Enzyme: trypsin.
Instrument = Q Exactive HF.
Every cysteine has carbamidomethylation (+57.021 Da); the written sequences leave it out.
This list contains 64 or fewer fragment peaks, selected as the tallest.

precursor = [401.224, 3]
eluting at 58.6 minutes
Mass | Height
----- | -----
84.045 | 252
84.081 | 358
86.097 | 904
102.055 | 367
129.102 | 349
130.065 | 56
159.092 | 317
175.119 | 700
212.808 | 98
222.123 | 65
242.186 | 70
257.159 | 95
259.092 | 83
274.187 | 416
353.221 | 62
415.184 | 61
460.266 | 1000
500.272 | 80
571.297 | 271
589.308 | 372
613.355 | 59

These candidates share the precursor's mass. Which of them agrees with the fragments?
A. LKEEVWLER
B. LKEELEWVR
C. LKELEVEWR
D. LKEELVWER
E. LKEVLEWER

LKEELEWVR, listed as B. Matching the b and y ions to the spectrum gives 3 for A, 7 for B, 4 for C, 5 for D and 2 for E.

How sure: 0.99
Peak assignments:
immonium E-H2O 84.045
immonium K-NH3 84.081
immonium L/I 86.097
immonium E 102.055
immonium W 159.092
y1 175.119
y3-NH3²⁺ 222.123
b2 242.186
y2-NH3 257.159
EE internal 259.092
y2 274.187
b3-H2O 353.221
y3 460.266
b4 500.272
y4-H2O 571.297
y4 589.308
b5 613.355